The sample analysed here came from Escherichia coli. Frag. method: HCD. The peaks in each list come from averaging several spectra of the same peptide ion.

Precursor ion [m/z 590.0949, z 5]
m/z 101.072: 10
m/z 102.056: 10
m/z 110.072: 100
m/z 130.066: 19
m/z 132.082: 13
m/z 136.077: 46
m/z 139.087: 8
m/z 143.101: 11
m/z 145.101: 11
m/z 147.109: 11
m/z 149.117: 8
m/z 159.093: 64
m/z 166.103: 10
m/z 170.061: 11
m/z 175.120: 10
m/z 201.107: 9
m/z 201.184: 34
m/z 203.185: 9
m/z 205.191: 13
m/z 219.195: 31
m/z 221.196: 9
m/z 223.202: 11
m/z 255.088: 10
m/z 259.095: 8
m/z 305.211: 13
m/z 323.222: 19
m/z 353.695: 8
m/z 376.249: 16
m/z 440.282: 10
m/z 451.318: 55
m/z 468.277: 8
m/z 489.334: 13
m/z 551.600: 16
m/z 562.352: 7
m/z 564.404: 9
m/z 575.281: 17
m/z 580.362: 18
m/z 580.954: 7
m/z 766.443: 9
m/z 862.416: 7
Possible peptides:
- [+304.2054]-YTHFDAGTHGFNAQTPMWEK[+304.2054], 0.90
Explained intensity: 56%
Cleavages seen: 7 of 19
Residues whose order the peaks leave open: T2-H3, F4-N12, Q14-M17
Explained peaks: 110.072: Imm-H, 159.093: Imm-W, 451.318: y1, 136.077: Imm-Y, 580.362: y2, 575.281: b13 3+, 551.600: b12 3+, 305.211: whole tag, 101.072: Imm-Q, 440.282: a1, 102.056: Imm-E, 766.443: y3, 353.695: b3 2+, 468.277: b1, 862.416: b13 2+, 562.352: y2-H2O